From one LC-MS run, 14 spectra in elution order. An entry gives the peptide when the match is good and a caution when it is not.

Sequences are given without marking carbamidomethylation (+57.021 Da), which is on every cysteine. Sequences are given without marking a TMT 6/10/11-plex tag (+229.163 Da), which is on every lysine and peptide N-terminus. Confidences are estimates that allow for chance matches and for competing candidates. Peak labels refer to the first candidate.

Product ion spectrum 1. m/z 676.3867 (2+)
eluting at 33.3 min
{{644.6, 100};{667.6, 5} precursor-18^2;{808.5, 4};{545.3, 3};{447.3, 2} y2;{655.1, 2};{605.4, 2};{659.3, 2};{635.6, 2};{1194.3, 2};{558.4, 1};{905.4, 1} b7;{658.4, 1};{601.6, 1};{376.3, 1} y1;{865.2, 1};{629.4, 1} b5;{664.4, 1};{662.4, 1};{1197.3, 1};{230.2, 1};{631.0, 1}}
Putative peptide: ASVAAM(ox)EAK
Conf.: probable
Lower-ranked matches: none
Source protein: TP53-binding protein 1 (TP53BP1, Q12888); Order not fixed by the main ion series: A1-A5, M6-E7

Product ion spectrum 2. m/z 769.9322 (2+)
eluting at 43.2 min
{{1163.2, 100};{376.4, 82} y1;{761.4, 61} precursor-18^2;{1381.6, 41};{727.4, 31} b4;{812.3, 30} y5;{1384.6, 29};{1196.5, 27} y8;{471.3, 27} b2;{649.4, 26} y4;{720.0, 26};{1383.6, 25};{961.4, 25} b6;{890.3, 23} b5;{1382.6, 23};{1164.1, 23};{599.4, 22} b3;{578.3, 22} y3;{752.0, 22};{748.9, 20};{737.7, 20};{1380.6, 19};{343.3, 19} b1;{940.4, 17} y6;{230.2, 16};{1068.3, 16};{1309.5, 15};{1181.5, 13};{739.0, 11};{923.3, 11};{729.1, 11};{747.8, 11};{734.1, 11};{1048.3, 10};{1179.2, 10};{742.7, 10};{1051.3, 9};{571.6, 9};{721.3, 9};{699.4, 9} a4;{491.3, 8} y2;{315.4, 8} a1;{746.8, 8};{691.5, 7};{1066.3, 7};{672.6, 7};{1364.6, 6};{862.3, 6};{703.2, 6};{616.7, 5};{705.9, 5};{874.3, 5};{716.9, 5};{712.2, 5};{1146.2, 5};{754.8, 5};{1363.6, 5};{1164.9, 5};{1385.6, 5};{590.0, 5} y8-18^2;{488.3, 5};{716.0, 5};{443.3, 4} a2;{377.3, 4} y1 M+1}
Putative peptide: LQQQYASDK
Conf.: confident
Lower-ranked matches: none
Source protein: Microtubule cross-linking factor 1 (MTCL1, Q9Y4B5); Order not fixed by the main ion series: none

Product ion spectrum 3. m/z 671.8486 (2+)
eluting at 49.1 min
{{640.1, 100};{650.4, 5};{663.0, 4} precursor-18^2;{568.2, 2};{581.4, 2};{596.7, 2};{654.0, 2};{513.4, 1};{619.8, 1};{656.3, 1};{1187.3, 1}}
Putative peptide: GPEM(ox)FCK
Conf.: possible
Lower-ranked matches: none

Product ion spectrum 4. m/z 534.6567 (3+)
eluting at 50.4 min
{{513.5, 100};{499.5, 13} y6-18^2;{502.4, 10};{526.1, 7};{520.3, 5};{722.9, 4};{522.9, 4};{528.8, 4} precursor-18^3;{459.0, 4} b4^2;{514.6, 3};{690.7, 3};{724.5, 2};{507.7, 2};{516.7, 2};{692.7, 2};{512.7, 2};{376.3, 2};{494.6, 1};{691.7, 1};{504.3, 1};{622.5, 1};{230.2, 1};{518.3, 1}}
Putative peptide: KLSEYM(ox)K
Conf.: probable
Lower-ranked matches: none
Source protein: Protein RUFY3 (RUFY3, Q7L099); Order not fixed by the main ion series: K1-E4, Y5-K7

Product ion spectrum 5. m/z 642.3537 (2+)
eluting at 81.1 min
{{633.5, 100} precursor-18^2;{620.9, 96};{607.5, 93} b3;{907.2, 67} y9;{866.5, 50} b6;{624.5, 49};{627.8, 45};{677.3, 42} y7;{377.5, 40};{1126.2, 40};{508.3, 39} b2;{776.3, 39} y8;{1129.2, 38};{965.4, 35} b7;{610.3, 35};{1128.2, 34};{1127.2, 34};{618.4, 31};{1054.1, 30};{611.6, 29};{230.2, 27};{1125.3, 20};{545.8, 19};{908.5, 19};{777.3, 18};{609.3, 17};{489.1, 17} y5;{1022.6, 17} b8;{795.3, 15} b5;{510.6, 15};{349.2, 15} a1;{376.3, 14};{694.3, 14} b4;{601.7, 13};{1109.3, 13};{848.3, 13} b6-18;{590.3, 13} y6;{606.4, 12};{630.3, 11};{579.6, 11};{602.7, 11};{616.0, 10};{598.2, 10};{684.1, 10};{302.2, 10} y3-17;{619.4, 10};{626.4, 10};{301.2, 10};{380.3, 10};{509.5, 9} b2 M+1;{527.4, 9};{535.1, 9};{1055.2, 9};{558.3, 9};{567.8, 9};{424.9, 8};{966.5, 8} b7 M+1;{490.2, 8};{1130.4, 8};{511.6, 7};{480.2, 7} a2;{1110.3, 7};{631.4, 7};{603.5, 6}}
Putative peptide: FMVSTAVGSR
Conf.: confident
Lower-ranked matches: none
Source protein: Supervillin (SVIL, O95425); Order not fixed by the main ion series: S9-R10

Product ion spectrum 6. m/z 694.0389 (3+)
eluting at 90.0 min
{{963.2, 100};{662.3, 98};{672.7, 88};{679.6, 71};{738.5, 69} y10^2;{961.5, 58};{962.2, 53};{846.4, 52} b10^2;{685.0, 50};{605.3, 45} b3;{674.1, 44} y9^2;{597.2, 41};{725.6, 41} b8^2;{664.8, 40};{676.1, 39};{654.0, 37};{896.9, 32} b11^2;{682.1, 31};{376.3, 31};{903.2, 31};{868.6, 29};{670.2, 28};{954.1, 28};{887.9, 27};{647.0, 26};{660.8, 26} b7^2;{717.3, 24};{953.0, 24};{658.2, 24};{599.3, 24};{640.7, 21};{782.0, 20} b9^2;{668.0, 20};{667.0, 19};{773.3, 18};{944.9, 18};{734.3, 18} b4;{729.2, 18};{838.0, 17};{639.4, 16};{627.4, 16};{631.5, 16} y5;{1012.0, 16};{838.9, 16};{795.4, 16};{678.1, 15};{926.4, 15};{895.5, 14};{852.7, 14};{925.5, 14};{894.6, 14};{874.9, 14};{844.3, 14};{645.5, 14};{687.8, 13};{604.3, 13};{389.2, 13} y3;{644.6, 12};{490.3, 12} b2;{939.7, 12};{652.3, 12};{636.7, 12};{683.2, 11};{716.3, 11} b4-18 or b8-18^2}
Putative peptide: MEDETQKELETLR
Conf.: confident
Lower-ranked matches: none
Source protein: Isoform 2 of Phosphatidylinositol transfer protein beta isoform (PITPNB, P48739-2); Order not fixed by the main ion series: M1-E2, T5-K7, L12-R13

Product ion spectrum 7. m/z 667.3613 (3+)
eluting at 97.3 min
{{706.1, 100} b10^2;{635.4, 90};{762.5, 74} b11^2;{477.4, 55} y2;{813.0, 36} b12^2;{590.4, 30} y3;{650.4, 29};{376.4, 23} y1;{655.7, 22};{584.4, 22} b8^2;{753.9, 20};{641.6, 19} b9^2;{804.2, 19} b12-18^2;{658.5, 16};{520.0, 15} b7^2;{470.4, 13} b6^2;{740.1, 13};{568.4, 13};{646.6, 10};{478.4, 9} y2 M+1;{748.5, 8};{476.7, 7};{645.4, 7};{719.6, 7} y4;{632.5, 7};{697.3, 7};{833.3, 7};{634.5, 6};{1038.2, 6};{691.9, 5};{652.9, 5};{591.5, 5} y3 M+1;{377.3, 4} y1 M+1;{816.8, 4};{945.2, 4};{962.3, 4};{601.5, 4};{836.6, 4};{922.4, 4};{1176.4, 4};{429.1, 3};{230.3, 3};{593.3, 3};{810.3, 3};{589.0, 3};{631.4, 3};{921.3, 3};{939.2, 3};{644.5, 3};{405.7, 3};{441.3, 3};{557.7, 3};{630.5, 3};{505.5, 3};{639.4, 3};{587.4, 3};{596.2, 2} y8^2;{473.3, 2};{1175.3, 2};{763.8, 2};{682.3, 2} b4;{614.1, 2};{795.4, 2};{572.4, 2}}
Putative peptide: HSDLQEVENEITK
Conf.: confident
Lower-ranked matches: none
Source protein: Protein HEG homolog 1 (HEG1, Q9ULI3); Order not fixed by the main ion series: H1-L4

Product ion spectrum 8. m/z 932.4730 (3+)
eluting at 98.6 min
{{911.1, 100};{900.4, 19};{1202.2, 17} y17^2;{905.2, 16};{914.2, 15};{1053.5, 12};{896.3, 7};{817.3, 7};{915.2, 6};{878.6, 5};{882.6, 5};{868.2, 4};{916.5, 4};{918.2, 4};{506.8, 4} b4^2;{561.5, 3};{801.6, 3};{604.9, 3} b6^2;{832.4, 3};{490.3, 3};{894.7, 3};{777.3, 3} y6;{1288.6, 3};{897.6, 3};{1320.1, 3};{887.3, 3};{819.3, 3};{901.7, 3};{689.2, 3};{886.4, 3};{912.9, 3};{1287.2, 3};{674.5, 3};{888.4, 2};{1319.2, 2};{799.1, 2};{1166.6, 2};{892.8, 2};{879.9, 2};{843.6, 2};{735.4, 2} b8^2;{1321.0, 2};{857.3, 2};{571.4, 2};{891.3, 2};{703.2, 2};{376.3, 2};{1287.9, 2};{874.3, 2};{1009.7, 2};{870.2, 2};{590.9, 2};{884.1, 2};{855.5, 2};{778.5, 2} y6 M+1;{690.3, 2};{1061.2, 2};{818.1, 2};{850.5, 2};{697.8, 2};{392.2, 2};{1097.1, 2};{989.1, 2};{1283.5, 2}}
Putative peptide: YVYKPVM(ox)NQTCCPQYTIR
Conf.: probable
Lower-ranked matches: none
Source protein: Arginyl-tRNA--protein transferase 1 (ATE1, O95260); Order not fixed by the main ion series: V2-K4, P5-V6, M7-N8, Q9-C12, P13-R18

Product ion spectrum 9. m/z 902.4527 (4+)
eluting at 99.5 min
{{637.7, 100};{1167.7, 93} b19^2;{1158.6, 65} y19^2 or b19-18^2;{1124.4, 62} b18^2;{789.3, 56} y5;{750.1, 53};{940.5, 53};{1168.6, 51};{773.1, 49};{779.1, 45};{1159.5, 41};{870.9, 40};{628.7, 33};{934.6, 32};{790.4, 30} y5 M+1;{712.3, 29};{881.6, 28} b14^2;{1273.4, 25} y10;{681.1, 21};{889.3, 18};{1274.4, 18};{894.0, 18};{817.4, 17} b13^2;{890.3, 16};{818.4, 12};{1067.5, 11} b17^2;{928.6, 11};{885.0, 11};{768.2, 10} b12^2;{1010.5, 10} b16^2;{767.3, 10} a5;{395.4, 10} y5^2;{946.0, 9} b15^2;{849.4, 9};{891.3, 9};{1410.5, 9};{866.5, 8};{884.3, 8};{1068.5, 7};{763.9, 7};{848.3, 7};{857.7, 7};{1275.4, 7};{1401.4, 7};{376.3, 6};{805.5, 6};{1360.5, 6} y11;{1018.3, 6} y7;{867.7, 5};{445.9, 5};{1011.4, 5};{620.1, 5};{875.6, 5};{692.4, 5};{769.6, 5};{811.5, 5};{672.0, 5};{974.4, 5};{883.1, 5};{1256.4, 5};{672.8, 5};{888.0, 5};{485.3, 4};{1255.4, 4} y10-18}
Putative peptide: VDLHTSGEHSELVQEENLSPGTQTPSNDK
Conf.: confident
Lower-ranked matches: none
Source protein: Zinc finger protein 281 (ZNF281, Q9Y2X9); Order not fixed by the main ion series: V1-L12, P20-T22, Q23-T24, P25-K29

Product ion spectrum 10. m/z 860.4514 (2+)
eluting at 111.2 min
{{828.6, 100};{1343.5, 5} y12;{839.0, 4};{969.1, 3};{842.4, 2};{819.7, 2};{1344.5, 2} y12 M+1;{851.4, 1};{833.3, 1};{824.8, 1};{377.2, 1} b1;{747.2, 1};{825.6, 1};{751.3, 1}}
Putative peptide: M(ox)PACNIMLLGAQR
Conf.: possible
Lower-ranked matches: none

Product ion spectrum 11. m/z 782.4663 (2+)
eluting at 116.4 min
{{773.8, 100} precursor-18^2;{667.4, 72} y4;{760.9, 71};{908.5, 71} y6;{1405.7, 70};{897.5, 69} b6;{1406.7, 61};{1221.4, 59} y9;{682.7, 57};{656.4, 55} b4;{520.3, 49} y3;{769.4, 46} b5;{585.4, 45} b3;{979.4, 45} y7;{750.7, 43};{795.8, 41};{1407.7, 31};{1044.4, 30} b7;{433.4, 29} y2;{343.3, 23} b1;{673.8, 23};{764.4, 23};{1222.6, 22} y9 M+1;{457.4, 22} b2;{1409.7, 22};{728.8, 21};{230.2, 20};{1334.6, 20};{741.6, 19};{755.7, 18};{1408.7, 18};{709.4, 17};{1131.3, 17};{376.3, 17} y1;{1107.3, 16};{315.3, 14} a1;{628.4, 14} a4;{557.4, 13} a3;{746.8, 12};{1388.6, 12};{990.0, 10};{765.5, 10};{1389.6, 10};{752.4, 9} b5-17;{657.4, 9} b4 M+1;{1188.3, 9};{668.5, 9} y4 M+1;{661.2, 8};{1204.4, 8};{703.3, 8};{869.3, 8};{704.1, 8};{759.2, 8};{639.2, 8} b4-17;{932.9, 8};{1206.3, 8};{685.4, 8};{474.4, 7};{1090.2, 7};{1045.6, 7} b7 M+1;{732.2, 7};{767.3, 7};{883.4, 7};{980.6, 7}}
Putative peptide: INQALQFSGK
Conf.: confident
Lower-ranked matches: none
Source protein: Unconventional myosin-Vc (MYO5C, Q9NQX4); Order not fixed by the main ion series: none

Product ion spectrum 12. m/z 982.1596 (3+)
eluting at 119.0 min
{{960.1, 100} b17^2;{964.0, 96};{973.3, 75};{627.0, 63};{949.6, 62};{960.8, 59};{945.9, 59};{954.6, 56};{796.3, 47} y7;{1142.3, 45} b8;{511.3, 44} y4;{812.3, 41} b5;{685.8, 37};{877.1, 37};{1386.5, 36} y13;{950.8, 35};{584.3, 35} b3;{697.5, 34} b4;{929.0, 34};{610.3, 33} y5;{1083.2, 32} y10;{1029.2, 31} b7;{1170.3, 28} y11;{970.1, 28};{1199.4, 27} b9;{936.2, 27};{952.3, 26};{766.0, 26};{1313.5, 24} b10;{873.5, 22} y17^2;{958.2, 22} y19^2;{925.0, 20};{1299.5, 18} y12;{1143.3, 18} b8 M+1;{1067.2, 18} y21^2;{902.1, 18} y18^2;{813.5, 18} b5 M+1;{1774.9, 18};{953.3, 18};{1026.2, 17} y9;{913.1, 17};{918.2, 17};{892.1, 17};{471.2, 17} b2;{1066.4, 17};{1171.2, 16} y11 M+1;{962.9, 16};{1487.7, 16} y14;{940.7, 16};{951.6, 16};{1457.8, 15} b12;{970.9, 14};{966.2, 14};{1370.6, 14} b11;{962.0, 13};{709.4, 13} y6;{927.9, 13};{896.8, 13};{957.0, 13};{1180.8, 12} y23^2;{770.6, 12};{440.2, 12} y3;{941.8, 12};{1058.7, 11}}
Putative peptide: QLLLDCGLGNGSTSESGTESVVAQHR
Conf.: confident
Lower-ranked matches: none
Source protein: TATA-binding protein-associated factor 172 (BTAF1, O14981); Order not fixed by the main ion series: Q1-L2, C6-G7, T18-E19, Q24-R26

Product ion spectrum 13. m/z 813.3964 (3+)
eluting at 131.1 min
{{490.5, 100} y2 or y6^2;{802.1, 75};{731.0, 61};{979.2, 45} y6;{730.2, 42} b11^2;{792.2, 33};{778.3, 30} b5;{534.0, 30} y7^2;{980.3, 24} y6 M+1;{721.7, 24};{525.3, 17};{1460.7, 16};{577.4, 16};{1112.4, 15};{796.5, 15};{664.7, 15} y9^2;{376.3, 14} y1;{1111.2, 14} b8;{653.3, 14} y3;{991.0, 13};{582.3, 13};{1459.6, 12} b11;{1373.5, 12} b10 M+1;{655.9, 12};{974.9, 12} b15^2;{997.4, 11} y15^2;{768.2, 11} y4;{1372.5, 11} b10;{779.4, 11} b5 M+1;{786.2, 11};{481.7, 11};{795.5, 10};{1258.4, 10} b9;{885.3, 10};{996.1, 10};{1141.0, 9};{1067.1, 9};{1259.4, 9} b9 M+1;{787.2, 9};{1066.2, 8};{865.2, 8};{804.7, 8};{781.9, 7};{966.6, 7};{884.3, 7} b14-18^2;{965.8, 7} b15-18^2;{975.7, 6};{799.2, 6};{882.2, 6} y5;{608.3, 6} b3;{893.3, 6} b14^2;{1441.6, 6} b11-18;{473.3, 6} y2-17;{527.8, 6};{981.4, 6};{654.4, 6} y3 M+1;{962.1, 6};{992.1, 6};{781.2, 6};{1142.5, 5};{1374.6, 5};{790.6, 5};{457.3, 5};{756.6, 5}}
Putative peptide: QSYGLSMDFNSPNDYNK
Conf.: confident
Lower-ranked matches: none
Source protein: AT-rich interactive domain-containing protein 2 (ARID2, Q68CP9); Order not fixed by the main ion series: Q1-S2, G4-L5, S6-D8

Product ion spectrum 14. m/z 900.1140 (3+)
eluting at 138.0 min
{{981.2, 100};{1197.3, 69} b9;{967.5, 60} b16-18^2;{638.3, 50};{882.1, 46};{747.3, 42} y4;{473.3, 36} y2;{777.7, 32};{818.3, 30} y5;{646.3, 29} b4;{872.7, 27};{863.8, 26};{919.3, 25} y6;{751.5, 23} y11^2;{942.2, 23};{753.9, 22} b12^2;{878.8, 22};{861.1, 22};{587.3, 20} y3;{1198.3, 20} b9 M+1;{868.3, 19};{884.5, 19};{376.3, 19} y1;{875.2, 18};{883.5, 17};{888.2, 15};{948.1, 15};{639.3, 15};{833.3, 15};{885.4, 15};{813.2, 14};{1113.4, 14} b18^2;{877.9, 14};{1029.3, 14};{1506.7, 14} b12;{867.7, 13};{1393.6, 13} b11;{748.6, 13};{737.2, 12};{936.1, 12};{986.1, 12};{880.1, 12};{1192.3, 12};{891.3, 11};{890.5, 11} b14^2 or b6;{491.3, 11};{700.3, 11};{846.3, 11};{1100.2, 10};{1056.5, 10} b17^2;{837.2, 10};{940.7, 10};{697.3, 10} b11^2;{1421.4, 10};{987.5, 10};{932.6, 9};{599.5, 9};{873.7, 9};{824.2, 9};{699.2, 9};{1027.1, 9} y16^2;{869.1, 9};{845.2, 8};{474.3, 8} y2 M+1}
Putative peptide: ESAEPM(ox)SGYPVICITACNPK
Conf.: confident
Lower-ranked matches: none
Source protein: FRAS1-related extracellular matrix protein 2 (FREM2, Q5SZK8); Order not fixed by the main ion series: E1-E4, P5-Y9, P10-V11, C13-I14

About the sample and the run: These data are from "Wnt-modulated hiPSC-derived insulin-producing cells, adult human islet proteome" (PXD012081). This one is from Homo sapiens. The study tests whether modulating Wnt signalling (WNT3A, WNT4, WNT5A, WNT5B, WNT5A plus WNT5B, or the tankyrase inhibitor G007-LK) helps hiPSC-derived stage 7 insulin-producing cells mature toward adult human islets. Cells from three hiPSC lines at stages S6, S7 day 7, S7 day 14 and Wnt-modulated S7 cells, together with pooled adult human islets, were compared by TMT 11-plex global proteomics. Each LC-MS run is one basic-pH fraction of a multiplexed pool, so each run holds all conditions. Conditions of this sample: run type: fraction series; material: hiPSC-derived pancreatic endocrine cells and adult pancreatic islets (mixed in TMT pool); extract: basic pH reversed-phase peptide fraction. The protease used was trypsin. The measurements used Orbitrap Fusion as the mass spectrometer and CID for fragmentation. Expect fragment mass errors of up to 0.5 m/z.